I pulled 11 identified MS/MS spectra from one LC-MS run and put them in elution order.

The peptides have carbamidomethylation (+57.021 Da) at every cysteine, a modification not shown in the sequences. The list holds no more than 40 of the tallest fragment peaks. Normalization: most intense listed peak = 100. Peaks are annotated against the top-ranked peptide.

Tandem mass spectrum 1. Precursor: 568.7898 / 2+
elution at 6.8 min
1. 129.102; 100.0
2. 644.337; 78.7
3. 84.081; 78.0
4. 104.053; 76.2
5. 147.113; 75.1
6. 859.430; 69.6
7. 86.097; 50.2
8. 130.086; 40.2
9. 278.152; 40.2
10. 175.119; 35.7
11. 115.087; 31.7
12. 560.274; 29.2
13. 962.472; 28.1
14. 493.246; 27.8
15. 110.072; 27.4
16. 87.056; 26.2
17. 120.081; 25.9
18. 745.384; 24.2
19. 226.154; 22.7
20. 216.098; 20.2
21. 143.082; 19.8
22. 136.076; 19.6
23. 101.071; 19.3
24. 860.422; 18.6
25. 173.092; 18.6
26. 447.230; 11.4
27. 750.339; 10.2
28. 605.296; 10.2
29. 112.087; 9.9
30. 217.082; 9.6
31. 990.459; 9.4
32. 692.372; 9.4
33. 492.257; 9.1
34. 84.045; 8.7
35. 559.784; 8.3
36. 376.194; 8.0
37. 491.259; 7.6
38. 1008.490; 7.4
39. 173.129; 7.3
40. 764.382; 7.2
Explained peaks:
147.113: y1 +K
278.152: y2 +M
493.246: y4 +TN
644.337: b6
745.384: b7 +T
859.430: b8 +N
990.459: b9 +M
129.102: y1-H2O
130.086: y1-NH3
962.472: y9-H2O
559.784: p-H2O²⁺
560.274: p-NH3²⁺
173.092: AT internal
216.098: TN internal
217.082: TD internal
84.081: Imm-K-NH3
86.097: Imm-L/I
87.056: Imm-N
104.053: Imm-M
112.087: Imm-R-NH3
Proposed peptide: RISATDTNMK
Conf.: probable
Precursor mass error: -0.4 ppm
Share of listed intensity explained: 72%
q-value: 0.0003
From protein: Lipoprotein (MXAN_7199, Q1CWB1)
Residues: 625-634

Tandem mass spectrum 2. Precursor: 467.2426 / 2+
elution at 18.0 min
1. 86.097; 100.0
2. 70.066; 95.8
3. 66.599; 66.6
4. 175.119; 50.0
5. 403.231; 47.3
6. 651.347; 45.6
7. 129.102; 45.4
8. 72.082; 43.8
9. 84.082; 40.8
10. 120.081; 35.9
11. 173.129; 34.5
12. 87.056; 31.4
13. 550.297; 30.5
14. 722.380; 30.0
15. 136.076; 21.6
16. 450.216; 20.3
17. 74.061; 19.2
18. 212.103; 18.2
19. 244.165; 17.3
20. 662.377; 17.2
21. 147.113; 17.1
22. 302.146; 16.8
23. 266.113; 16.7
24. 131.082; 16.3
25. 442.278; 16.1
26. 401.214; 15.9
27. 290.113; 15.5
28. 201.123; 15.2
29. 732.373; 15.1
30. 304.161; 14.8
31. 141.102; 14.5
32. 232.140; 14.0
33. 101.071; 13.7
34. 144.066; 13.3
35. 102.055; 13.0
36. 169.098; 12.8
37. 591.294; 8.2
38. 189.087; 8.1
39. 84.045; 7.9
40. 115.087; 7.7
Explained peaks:
175.119: y1 +R
304.161: y2 +E
403.231: y3 +V
550.297: y4 +F
651.347: y5 +T
722.380: y6 +A
212.103: b2 +NP
401.214: y7-H2O²⁺
266.113: b3-NH3
87.056: a1
141.102: PA-CO internal
169.098: PA internal
70.066: Imm-P
72.082: Imm-V
74.061: Imm-T
84.045: Imm-E-H2O
102.055: Imm-E
120.081: Imm-F
Proposed peptide: NPATFVER
Conf.: secure
Precursor mass error: -1.0 ppm
Share of listed intensity explained: 50%
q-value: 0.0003
From protein: Serine/threonine protein kinase (MXAN_7371, Q1CVU5)
Residues: 66-73

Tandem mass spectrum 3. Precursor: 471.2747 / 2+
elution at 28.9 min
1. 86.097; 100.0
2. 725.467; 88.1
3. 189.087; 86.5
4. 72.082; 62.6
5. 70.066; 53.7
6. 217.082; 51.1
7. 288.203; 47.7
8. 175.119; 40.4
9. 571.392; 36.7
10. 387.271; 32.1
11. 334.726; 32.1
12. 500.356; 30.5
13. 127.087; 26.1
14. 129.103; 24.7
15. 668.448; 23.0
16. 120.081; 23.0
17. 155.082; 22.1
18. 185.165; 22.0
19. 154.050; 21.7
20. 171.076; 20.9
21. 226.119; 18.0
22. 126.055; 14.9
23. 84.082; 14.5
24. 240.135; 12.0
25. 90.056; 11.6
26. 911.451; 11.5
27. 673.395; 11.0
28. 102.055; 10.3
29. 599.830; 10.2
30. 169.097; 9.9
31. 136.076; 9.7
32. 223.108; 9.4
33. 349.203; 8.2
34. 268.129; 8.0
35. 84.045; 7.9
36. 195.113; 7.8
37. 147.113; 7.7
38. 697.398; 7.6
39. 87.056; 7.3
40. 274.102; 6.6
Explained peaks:
175.119: y1 +R
288.203: y2 +I
387.271: y3 +V
500.356: y4 +L
571.392: y5 +A
668.448: y6 +P
334.726: y6²⁺
725.467: y7 +G
217.082: b2 +SE
274.102: b3 +G
189.087: a2
127.087: GP-CO internal
155.082: GP internal
169.097: PA internal
226.119: GPA internal
70.066: Imm-P
72.082: Imm-V
84.045: Imm-E-H2O
86.097: Imm-L/I
102.055: Imm-E
Proposed peptide: SEGPALVIR
Conf.: secure
Precursor mass error: +0.7 ppm
Share of listed intensity explained: 75%
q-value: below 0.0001

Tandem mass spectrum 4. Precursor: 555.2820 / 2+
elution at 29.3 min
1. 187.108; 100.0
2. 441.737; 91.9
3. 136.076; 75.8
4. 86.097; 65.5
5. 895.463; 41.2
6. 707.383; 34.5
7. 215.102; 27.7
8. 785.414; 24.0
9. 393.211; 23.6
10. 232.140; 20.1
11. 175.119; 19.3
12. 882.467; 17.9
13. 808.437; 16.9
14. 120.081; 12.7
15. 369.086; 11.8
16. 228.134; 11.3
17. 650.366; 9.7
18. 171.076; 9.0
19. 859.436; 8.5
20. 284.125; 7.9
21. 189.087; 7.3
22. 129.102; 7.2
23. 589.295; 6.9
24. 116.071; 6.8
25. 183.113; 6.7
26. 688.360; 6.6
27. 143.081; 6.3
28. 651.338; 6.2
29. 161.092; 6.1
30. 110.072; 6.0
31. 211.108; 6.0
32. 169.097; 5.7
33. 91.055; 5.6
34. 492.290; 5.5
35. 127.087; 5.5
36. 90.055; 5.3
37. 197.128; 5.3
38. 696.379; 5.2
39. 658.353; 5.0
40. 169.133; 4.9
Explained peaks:
175.119: y1 +R
492.290: y4 +GFL
650.366: y6 +GT
707.383: y7 +G
808.437: y8 +T
895.463: y9 +S
215.102: b2 +DV
284.125: b3-H2O
187.108: a2
161.092: ST-CO internal
171.076: ST-H2O internal
189.087: ST internal
86.097: Imm-L/I
120.081: Imm-F
Proposed peptide: DVSTGGTGFLR
Conf.: secure
Precursor mass error: -1.7 ppm
Share of listed intensity explained: 48%
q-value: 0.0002
From protein: Uncharacterized protein (MXAN_4466, Q1D3Y6)
Residues: 335-345

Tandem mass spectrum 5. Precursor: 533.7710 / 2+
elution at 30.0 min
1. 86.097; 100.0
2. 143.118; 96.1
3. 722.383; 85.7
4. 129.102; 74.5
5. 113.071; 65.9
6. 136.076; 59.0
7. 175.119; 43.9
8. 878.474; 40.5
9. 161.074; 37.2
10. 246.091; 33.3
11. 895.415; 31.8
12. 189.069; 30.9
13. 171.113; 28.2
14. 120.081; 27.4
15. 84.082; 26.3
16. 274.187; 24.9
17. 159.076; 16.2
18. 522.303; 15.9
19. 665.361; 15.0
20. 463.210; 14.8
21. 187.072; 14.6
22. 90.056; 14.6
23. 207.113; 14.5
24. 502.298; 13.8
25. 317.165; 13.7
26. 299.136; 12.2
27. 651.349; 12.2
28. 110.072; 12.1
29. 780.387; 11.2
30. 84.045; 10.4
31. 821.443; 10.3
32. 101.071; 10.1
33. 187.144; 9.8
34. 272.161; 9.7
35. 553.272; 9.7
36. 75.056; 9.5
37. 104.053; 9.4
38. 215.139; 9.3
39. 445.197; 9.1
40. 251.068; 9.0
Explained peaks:
175.119: y1 +R
274.187: y2 +V
502.298: y4 +VE
665.361: y5 +Y
722.383: y6 +G
878.474: y8 +GV
189.069: b2 +GM
246.091: b3 +G
161.074: a2
84.045: Imm-E-H2O
104.053: Imm-M
136.076: Imm-Y
Proposed peptide: GMGVGYVEVR
Conf.: secure
Precursor mass error: -0.3 ppm
Share of listed intensity explained: 37%
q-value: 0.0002
From protein: Lipoprotein (MXAN_7366, Q1CVV0)
Residues: 206-215

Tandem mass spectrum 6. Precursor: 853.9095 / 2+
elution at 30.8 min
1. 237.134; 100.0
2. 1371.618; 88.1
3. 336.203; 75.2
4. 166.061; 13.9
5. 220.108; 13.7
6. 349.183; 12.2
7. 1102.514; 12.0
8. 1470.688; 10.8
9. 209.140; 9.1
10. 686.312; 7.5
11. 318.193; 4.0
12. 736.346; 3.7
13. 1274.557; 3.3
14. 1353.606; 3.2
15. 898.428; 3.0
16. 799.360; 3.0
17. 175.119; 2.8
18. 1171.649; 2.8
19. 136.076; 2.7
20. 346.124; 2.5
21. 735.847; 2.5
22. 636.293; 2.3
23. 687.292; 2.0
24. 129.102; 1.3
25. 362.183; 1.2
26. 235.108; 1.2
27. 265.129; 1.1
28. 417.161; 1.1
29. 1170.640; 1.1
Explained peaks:
175.119: y1 +R
349.183: y3 +SS
636.293: y6 +ATD
799.360: y7 +Y
898.428: y8 +V
1102.514: y10 +GF
1274.557: y12 +GD
1371.618: y13 +P
686.312: y13²⁺
1470.688: y14 +V
735.847: y14²⁺
237.134: b2 +VH
336.203: b3 +V
1353.606: y13-H2O
318.193: b3-H2O
209.140: a2
235.108: YA internal
136.076: Imm-Y
736.346: y14²⁺ isotope
Proposed peptide: VHVPGDGFVYATDSSR
Conf.: secure
Precursor mass error: -0.9 ppm
Share of listed intensity explained: 89%
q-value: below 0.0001
From protein: Lipoprotein (MXAN_2423, Q1D9N0)
Residues: 462-477

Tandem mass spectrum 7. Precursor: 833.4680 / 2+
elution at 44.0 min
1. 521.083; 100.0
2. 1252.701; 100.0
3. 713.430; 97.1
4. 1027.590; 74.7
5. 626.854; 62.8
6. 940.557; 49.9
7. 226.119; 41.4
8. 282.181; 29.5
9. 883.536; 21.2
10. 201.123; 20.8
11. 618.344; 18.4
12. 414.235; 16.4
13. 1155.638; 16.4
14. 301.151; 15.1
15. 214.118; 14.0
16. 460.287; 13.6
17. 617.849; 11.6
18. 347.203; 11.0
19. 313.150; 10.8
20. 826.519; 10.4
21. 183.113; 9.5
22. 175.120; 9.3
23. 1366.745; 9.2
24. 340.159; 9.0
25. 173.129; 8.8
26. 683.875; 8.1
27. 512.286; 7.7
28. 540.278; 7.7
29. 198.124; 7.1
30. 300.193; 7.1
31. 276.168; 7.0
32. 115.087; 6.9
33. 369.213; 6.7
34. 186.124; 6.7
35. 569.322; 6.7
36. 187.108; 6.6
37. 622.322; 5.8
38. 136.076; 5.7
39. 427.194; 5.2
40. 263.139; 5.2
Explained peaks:
175.120: y1 +R
276.168: y2 +T
347.203: y3 +A
460.287: y4 +L
713.430: y7 +PGV
826.519: y8 +L
883.536: y9 +G
940.557: y10 +G
1027.590: y11 +S
1155.638: y12 +Q
1252.701: y13 +P
626.854: y13²⁺
1366.745: y14 +N
683.875: y14²⁺
201.123: b2 +LS
300.193: b3 +V
414.235: b4 +N
569.322: y12-H2O²⁺
617.849: y13-H2O²⁺
618.344: y13-NH3²⁺
183.113: b2-H2O
282.181: b3-H2O
622.322: b6-NH3
173.129: a2
186.124: VN-CO internal
187.108: SV internal
198.124: PQ-CO internal
214.118: VN internal
226.119: PQ internal
301.151: SVN internal
313.150: PQS internal
340.159: NPQ internal
427.194: NPQS internal
540.278: PQSGGL internal
Proposed peptide: LSVNPQSGGLPGVLATR
Conf.: probable
Precursor mass error: +0.3 ppm
Share of listed intensity explained: 85%

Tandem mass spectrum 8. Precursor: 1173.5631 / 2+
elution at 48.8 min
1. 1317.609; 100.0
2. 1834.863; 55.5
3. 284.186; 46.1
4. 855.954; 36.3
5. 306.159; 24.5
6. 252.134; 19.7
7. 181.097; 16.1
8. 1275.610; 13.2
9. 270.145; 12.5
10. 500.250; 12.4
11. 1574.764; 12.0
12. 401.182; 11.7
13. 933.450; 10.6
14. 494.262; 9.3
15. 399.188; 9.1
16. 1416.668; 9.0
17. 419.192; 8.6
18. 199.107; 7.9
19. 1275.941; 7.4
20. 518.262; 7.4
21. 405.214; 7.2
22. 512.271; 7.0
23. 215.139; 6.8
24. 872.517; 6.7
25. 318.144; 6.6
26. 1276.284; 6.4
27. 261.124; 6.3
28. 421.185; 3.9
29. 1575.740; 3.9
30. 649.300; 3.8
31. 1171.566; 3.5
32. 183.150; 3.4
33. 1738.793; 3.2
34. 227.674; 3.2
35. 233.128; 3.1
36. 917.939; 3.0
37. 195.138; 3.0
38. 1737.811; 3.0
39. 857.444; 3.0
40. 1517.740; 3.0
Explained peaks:
306.159: y2 +MR
421.185: y3 +D
649.300: y5 +VE
933.450: y8 +GNI
1317.609: y12
1416.668: y13 +V
1517.740: y14 +T
1574.764: y15 +G
1737.811: y16 +Y
1834.863: y17 +P
917.939: y17²⁺
512.271: b5
494.262: b5-H2O
215.139: a2
181.097: PT-H2O internal
199.107: PT internal
233.128: PY-CO internal
252.134: PTA-H2O internal
261.124: PY internal
270.145: PTA internal
318.144: PYG internal
419.192: PYGT internal
518.262: PYGTV internal
Proposed peptide: ELPTAPYGTVPGTEGNIVEDMR
Conf.: probable
Precursor mass error: -4.0 ppm
Share of listed intensity explained: 65%
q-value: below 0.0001
From protein: TonB-dependent receptor (MXAN_0518, Q1DEY6)
Residues: 563-584

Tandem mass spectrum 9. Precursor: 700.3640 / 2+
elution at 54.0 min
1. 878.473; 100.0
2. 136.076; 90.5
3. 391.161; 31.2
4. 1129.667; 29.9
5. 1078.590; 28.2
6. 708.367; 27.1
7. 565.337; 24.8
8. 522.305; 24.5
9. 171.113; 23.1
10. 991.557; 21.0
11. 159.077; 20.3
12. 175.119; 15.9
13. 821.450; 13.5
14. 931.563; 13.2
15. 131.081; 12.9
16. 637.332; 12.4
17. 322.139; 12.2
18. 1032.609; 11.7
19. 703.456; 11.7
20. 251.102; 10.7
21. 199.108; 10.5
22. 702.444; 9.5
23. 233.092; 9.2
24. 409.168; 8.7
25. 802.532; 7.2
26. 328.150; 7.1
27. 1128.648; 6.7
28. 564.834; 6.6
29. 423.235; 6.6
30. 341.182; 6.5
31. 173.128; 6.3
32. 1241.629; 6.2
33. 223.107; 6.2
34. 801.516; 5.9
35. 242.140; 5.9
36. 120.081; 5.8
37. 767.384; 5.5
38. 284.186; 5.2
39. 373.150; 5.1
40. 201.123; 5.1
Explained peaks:
175.119: y1 +R
423.235: y3 +FT
522.305: y4 +V
637.332: y5 +D
708.367: y6 +A
821.450: y7 +L
878.473: y8 +G
991.557: y9 +I
1078.590: y10 +S
159.077: b2 +SA
322.139: b3 +Y
409.168: b4 +S
391.161: b4-H2O
131.081: a2
171.113: IG internal
173.128: SI-CO internal
201.123: SI internal
223.107: YS-CO internal
233.092: YS-H2O internal
251.102: YS internal
120.081: Imm-F
136.076: Imm-Y
Proposed peptide: SAYSIGLADVFTR
Conf.: secure
Precursor mass error: -0.6 ppm
Share of listed intensity explained: 73%
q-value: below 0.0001
From protein: Branched chain amino acid ABC transporter, periplasmic amino acid-binding protein (MXAN_6665, Q1CXU1)
Residues: 199-211

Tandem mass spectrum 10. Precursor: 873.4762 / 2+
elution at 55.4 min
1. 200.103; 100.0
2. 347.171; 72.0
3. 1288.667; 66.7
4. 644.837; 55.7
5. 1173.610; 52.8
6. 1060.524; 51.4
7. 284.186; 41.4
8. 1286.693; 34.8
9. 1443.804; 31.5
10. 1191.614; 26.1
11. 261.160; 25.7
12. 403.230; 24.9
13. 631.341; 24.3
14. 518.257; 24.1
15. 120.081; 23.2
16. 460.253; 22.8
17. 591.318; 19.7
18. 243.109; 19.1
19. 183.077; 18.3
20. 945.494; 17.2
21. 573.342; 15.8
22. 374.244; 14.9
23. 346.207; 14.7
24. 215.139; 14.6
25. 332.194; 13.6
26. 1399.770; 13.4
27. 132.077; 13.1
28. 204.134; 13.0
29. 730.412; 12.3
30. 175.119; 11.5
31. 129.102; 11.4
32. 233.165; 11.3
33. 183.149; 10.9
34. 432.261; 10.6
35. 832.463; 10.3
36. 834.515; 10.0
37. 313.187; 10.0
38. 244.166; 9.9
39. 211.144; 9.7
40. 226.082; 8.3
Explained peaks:
204.134: y2 +GK
332.194: y3 +Q
403.230: y4 +A
518.257: y5 +D
631.341: y6 +L
730.412: y7 +V
945.494: y9 +SQ
1060.524: y10 +D
1173.610: y11 +I
1286.693: y12 +L
1399.770: y13 +L
200.103: b2 +AQ
347.171: b3 +F
460.253: b4 +L
573.342: b5 +L
129.102: y1-H2O
183.077: b2-NH3
432.261: a4
233.165: FL-CO internal
261.160: FL internal
374.244: FLL internal
120.081: Imm-F
Proposed peptide: AQFLLIDSQVLDAQGK
Conf.: secure
Precursor mass error: +1.1 ppm
Share of listed intensity explained: 61%
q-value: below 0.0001
From protein: Lipoprotein, BMP family (MXAN_5711, Q1D0H4)
Residues: 157-172

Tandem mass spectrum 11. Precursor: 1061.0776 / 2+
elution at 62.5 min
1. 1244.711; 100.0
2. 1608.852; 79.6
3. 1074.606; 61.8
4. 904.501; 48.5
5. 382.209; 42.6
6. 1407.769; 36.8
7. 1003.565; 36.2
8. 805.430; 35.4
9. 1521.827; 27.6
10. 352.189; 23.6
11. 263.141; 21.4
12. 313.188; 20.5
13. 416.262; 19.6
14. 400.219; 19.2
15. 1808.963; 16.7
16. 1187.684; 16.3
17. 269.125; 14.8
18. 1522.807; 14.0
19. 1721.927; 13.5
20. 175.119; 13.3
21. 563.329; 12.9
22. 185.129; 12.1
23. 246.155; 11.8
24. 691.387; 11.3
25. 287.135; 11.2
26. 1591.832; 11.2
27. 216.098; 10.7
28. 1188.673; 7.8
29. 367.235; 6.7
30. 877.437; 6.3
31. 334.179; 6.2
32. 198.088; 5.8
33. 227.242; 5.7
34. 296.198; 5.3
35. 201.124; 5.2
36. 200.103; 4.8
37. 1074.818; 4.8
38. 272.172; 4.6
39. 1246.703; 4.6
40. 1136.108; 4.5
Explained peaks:
175.119: y1 +R
246.155: y2 +A
416.262: y4 +GL
563.329: y5 +F
691.387: y6 +Q
805.430: y7 +N
904.501: y8 +V
1003.565: y9 +V
1074.606: y10 +A
1187.684: y11 +L
1244.711: y12 +G
1407.769: y13 +Y
1521.827: y14 +N
1608.852: y15 +S
1721.927: y16 +I
1808.963: y17 +S
185.129: b2 +IA
313.188: b3 +Q
400.219: b4 +S
877.437: b8
1591.832: y15-NH3
382.209: b4-H2O
198.088: QS-H2O internal
200.103: AQ internal
201.124: SI internal
216.098: QS internal
269.125: AQS-H2O internal
287.135: AQS internal
Proposed peptide: IAQSISNYGLAVVNQFGLAR
Conf.: secure
Precursor mass error: +1.3 ppm
Share of listed intensity explained: 87%
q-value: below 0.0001
From protein: Alpha-L-glutamate ligases, RimK family (MXAN_3061, Q1D7V4)
Residues: 65-84

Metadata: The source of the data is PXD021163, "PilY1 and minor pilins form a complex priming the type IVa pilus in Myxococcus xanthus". Sample origin: Myxococcus xanthus DK 1622. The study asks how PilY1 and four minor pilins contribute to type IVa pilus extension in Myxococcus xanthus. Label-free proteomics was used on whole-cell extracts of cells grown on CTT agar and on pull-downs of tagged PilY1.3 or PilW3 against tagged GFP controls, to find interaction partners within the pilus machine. Recorded for this sample: strain: DK1622 derivative. The peptides result from digestion with trypsin. The measurements were made on Q Exactive.